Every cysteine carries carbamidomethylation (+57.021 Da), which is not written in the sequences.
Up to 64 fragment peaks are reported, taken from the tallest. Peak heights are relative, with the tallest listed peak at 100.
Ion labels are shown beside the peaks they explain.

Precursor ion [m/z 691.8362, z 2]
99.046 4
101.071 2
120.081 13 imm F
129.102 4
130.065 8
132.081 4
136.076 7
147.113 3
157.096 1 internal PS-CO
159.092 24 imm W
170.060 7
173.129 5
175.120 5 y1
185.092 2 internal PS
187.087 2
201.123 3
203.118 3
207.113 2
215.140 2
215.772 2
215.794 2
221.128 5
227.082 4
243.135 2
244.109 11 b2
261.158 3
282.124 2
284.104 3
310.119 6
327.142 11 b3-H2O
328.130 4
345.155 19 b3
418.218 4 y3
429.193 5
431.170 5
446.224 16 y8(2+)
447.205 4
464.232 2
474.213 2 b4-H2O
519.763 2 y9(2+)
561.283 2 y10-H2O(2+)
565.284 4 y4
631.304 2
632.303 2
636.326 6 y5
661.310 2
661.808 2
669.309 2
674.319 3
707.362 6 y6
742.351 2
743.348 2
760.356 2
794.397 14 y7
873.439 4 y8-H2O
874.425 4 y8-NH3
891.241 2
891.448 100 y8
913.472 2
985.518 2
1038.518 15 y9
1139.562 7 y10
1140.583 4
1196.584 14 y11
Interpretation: WGTFPSAAFGWR
ID confidence: 99%
Modified residues: none | Monoisotopic mass: 1381.6568 Da | Precursor mass error: +0.8 ppm | Intensity explained: 69% | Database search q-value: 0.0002 | Protein: Outer membrane protein (PBR_0732, D8DT53) | Residues: 631-642 | Order not fixed by the main ion series: G10-W11

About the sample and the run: Derived from Segatella baroniae B14. Protein extraction, SDS-PAGE, in-gel tryptic digest, STAGE tips; nano-LC (C18, 110 min gradient) on Q Exactive HF-X, label-free quantification with MaxQuant. The sample: strain: B14; material: cells; medium: M2-B. Cleaved with trypsin. Frag. method: HCD.